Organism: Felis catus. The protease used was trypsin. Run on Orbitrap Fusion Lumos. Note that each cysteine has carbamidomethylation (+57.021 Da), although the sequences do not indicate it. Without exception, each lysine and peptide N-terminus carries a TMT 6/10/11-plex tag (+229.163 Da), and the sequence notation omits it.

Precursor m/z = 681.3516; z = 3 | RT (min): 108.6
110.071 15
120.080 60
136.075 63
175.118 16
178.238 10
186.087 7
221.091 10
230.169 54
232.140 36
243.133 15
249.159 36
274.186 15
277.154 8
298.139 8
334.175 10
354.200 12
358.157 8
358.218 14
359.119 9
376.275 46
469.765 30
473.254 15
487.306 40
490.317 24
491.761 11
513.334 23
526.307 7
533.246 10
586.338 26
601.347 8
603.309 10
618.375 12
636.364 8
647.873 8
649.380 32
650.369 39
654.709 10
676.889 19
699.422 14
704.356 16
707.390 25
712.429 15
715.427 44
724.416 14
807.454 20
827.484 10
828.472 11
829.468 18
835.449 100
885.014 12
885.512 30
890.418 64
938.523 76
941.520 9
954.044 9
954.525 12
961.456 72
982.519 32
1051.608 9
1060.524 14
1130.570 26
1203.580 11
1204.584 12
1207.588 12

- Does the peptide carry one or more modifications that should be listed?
  The answer is no.

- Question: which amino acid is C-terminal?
  Arginine, symbol R.

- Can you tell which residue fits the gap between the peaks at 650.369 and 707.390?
  Between the peaks lies a gap of 57.021, matching glycine (G), for which the residue mass is 57.021.

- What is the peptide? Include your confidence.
  ASVYGQFVAGETAEEVR
Posterior probability: 0.99

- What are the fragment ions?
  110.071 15 ?
120.080 60 immonium F
136.075 63 immonium Y
175.118 16 y1
178.238 10 ?
186.087 7 ?
221.091 10 ?
230.169 54 intact tag
232.140 36 ?
243.133 15 ?
249.159 36 ?
274.186 15 y2
277.154 8 ?
298.139 8 ?
334.175 10 ?
354.200 12 ?
358.157 8 int EEV
358.218 14 ?
359.119 9 ?
376.275 46 ?
469.765 30 ?
473.254 15 ?
487.306 40 b3
490.317 24 ?
491.761 11 ?
513.334 23 ?
526.307 7 ?
533.246 10 ?
586.338 26 ?
601.347 8 ?
603.309 10 y5
618.375 12 ?
636.364 8 ?
647.873 8 ?
649.380 32 ?
650.369 39 b4
654.709 10 ?
676.889 19 ?
699.422 14 ?
704.356 16 y6
707.390 25 b5
712.429 15 ?
715.427 44 ?
724.416 14 ?
807.454 20 a6
827.484 10 ?
828.472 11 ?
829.468 18 ?
835.449 100 b6
885.014 12 ?
885.512 30 ?
890.418 64 y8
938.523 76 ?
941.520 9 ?
954.044 9 ?
954.525 12 a7
961.456 72 y9
982.519 32 b7
1051.608 9 ?
1060.524 14 y10
1130.570 26 ?
1203.580 11 ?
1204.584 12 ?
1207.588 12 y11
Apparently also in the isolation window: DQLIQNLLKEDHTPQNK (4+, m/z 681.14): y1 376.275, b2 473.254, y2 490.317, b3 586.338, y3 618.375, b4 699.422, y4 715.427, b5 827.484, b6 941.520